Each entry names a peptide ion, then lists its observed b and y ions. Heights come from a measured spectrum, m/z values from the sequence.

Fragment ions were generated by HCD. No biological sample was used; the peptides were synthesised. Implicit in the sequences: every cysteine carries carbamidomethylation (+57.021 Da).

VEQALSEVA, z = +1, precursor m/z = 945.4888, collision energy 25
Ion at 229.118, int. 7 b2
Ion at 357.177, int. 34 b3
Ion at 428.214, int. 73 b4
Ion at 518.282, int. 10 y5
Ion at 541.298, int. 100 b5
Ion at 589.319, int. 8 y6
Ion at 628.330, int. 44 b6
Ion at 717.378, int. 11 y7
Ion at 757.373, int. 93 b7
Ion at 856.441, int. 91 b8

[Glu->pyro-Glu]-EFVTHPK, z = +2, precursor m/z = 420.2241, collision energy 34
Ion at 147.113, int. 10 y1
Ion at 241.640, int. 2 y4 2+
Ion at 244.166, int. 100 y2
Ion at 259.108, int. 6 b2
Ion at 291.174, int. 7 y5 2+
Ion at 358.176, int. 3 b3
Ion at 364.708, int. 1 y6 2+
Ion at 381.224, int. 18 y3
Ion at 459.224, int. 3 b4
Ion at 482.272, int. 47 y4
Ion at 581.341, int. 23 y5
Ion at 596.283, int. 2 b5

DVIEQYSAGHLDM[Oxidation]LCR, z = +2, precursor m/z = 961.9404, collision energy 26
Ion at 215.103, int. 86 b2
Ion at 328.187, int. 86 b3
Ion at 457.229, int. 75 b4
Ion at 595.269, int. 60 y4
Ion at 669.800, int. 44 y11 2+
Ion at 710.296, int. 53 y5
Ion at 798.351, int. 67 y13 2+
Ion at 823.380, int. 93 y6
Ion at 854.893, int. 79 y14 2+
Ion at 960.439, int. 70 y7
Ion at 1017.460, int. 63 y8
Ion at 1088.498, int. 72 y9
Ion at 1175.530, int. 100 y10
Ion at 1328.612, int. 60 b12
Ion at 1338.593, int. 90 y11
Ion at 1595.694, int. 43 y13

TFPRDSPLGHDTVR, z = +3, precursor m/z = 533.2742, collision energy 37
Ion at 175.119, int. 68 y1
Ion at 249.123, int. 18 b2
Ion at 274.187, int. 4 y2
Ion at 314.164, int. 40 y5 2+
Ion at 342.675, int. 19 y6 2+
Ion at 375.235, int. 51 y3
Ion at 401.198, int. 3 b7 2+
Ion at 447.743, int. 6 y8 2+
Ion at 486.251, int. 3 b9 2+
Ion at 490.262, int. 74 y4
Ion at 491.259, int. 18 y9 2+
Ion at 502.277, int. 4 b4
Ion at 612.294, int. 12 b11 2+
Ion at 617.304, int. 10 b5
Ion at 626.823, int. 5 y11 2+
Ion at 627.321, int. 22 y5
Ion at 662.818, int. 9 b12 2+
Ion at 675.350, int. 100 y12 2+
Ion at 684.342, int. 77 y6
Ion at 704.336, int. 45 b6
Ion at 748.884, int. 7 y13 2+
Ion at 797.426, int. 19 y7
Ion at 894.479, int. 8 y8
Ion at 914.473, int. 10 b8
Ion at 971.495, int. 36 b9
Ion at 981.511, int. 8 y9
Ion at 1096.538, int. 7 y10
Ion at 1223.580, int. 4 b11

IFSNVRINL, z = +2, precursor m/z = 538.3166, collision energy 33
Ion at 132.102, int. 2 y1
Ion at 246.145, int. 2 y2
Ion at 261.160, int. 12 b2
Ion at 348.192, int. 1 b3
Ion at 472.769, int. 2 b8 2+
Ion at 515.330, int. 6 y4
Ion at 614.398, int. 5 y5
Ion at 717.404, int. 3 b6
Ion at 728.441, int. 12 y6
Ion at 815.473, int. 100 y7
Ion at 830.488, int. 1 b7
Ion at 944.531, int. 6 b8
Ion at 962.542, int. 36 y8

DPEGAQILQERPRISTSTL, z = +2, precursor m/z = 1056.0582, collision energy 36
Ion at 213.087, int. 2 b2
Ion at 342.130, int. 2 b3
Ion at 399.151, int. 2 b4
Ion at 470.188, int. 3 b5
Ion at 598.247, int. 4 b6
Ion at 711.331, int. 2 b7
Ion at 874.499, int. 6 y8
Ion at 885.497, int. 11 y16 2+
Ion at 950.018, int. 2 y17 2+
Ion at 990.511, int. 3 b18 2+
Ion at 998.545, int. 100 y18 2+
Ion at 1030.600, int. 2 y9

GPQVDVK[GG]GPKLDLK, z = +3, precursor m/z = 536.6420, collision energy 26
Ion at 147.113, int. 9 y1
Ion at 155.081, int. 19 b2
Ion at 260.197, int. 75 y2
Ion at 283.140, int. 20 b3
Ion at 382.208, int. 9 b4
Ion at 385.742, int. 5 y7 2+
Ion at 497.235, int. 5 b5
Ion at 506.811, int. 9 y8 2+
Ion at 556.345, int. 17 y9 2+
Ion at 596.304, int. 3 b6
Ion at 613.859, int. 60 y10 2+
Ion at 663.393, int. 100 y11 2+
Ion at 674.865, int. 65 b12 2+
Ion at 713.456, int. 2 y6
Ion at 727.422, int. 54 y12 2+
Ion at 731.407, int. 2 b13 2+
Ion at 838.442, int. 5 b7
Ion at 1226.710, int. 2 y10

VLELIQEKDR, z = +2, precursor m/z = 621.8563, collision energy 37
Ion at 175.119, int. 57 y1
Ion at 213.160, int. 100 b2
Ion at 290.146, int. 11 y2
Ion at 342.202, int. 64 b3
Ion at 394.717, int. 13 y6 2+
Ion at 418.241, int. 28 y3
Ion at 451.259, int. 14 y7 2+
Ion at 455.286, int. 14 b4
Ion at 515.780, int. 12 y8 2+
Ion at 547.283, int. 35 y4
Ion at 572.322, int. 14 y9 2+
Ion at 675.342, int. 98 y5
Ion at 788.426, int. 98 y6
Ion at 901.510, int. 70 y7
Ion at 1030.553, int. 96 y8
Ion at 1143.637, int. 13 y9

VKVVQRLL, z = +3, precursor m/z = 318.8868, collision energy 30
Ion at 132.102, int. 11 y1
Ion at 228.171, int. 27 b2
Ion at 245.186, int. 4 y2
Ion at 327.239, int. 18 b3
Ion at 355.737, int. 6 b6 2+
Ion at 401.287, int. 44 y3
Ion at 428.292, int. 23 y7 2+
Ion at 529.346, int. 66 y4
Ion at 628.414, int. 100 y5
Ion at 710.467, int. 29 b6
Ion at 727.482, int. 71 y6

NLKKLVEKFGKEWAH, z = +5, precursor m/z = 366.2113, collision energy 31
Ion at 156.077, int. 100 y1
Ion at 227.114, int. 25 y2
Ion at 228.134, int. 1 b2
Ion at 292.145, int. 2 y7 3+
Ion at 335.669, int. 4 y5 2+
Ion at 364.180, int. 20 y6 2+
Ion at 410.880, int. 6 y10 3+
Ion at 413.193, int. 15 y3
Ion at 437.714, int. 22 y7 2+
Ion at 448.575, int. 2 y11 3+
Ion at 491.273, int. 5 y12 3+
Ion at 501.761, int. 12 y8 2+
Ion at 533.972, int. 7 y13 3+
Ion at 534.312, int. 5 b13 3+
Ion at 542.236, int. 14 y4
Ion at 566.283, int. 12 y9 2+
Ion at 615.817, int. 7 y10 2+
Ion at 670.331, int. 3 y5
Ion at 672.359, int. 6 y11 2+
Ion at 727.352, int. 11 y6
Ion at 736.406, int. 3 y12 2+
Ion at 874.421, int. 9 y7
Ion at 1002.516, int. 1 y8

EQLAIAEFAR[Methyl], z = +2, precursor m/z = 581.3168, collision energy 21
Ion at 189.135, int. 3 y1
Ion at 258.108, int. 23 b2
Ion at 260.172, int. 4 y2
Ion at 360.706, int. 1 y6 2+
Ion at 371.193, int. 13 b3
Ion at 396.224, int. 4 y7 2+
Ion at 407.240, int. 10 y3
Ion at 442.230, int. 13 b4
Ion at 452.766, int. 7 y8 2+
Ion at 516.795, int. 2 y9 2+
Ion at 536.283, int. 20 y4
Ion at 555.314, int. 10 b5
Ion at 607.320, int. 100 y5
Ion at 626.351, int. 3 b6
Ion at 720.404, int. 54 y6
Ion at 791.441, int. 40 y7
Ion at 904.525, int. 32 y8

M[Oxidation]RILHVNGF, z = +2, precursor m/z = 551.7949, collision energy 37
Ion at 166.086, int. 17 y1
Ion at 223.108, int. 16 y2
Ion at 304.144, int. 9 b2
Ion at 334.189, int. 100 b5 2+
Ion at 337.151, int. 8 y3
Ion at 383.723, int. 11 b6 2+
Ion at 417.228, int. 10 b3
Ion at 440.745, int. 17 b7 2+
Ion at 469.255, int. 9 b8 2+
Ion at 530.312, int. 80 b4
Ion at 573.278, int. 6 y5
Ion at 667.371, int. 79 b5
Ion at 766.439, int. 9 b6
Ion at 799.446, int. 1 y7

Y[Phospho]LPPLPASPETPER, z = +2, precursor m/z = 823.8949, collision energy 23
Ion at 357.121, int. 2 b2
Ion at 401.214, int. 1 y3
Ion at 645.838, int. 100 y12 2+
Ion at 664.311, int. 4 b5
Ion at 728.357, int. 2 y6
Ion at 815.389, int. 2 y7
Ion at 983.479, int. 14 y9
Ion at 1193.616, int. 4 y11

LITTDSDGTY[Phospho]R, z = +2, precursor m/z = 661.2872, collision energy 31
Ion at 175.119, int. 9 y1
Ion at 227.175, int. 35 b2
Ion at 328.223, int. 7 b3
Ion at 548.203, int. 7 y9 2+
Ion at 576.218, int. 39 y4
Ion at 691.245, int. 8 y5
Ion at 778.277, int. 36 y6
Ion at 893.304, int. 38 y7
Ion at 994.351, int. 36 y8
Ion at 1095.399, int. 100 y9
Ion at 1208.483, int. 3 y10